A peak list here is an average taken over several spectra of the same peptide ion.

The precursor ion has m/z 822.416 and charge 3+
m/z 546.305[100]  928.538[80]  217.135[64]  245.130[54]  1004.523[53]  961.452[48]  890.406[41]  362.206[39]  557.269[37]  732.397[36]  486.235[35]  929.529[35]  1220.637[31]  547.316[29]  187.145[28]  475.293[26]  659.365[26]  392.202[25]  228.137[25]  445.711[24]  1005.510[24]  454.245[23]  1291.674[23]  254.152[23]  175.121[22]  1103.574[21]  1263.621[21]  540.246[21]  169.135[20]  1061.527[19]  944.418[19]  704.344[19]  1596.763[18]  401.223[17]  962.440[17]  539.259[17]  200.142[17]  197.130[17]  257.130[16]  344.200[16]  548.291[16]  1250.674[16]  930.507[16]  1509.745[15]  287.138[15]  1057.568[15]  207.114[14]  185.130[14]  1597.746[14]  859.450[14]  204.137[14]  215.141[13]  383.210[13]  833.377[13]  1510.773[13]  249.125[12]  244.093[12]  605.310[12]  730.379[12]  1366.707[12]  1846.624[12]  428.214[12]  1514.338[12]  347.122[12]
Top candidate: [Carboxymethyl]-TQGAAAFEGAVIAYEPVWAIGTGK (0.90)
Elemental formula: C113H169N27O35
Matched intensity: 30%
Assignments: 204.137: y2; 228.137: internal-GAV; 257.130: internal-QGA; 344.200: y4-H2O; 362.206: y4; 383.210: internal-PVW; 454.245: internal-PVWA; 475.293: y5; 540.246: b6-H2O; 732.397: y7; 928.538: y9; 929.529: y9 iso1; 944.418: b10-H2O; 962.440: b10; 1057.568: y10; 1061.527: b11; 1220.637: y11; 1291.674: y12

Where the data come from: Sampled organism(s): Escherichia coli. Fragmented using HCD.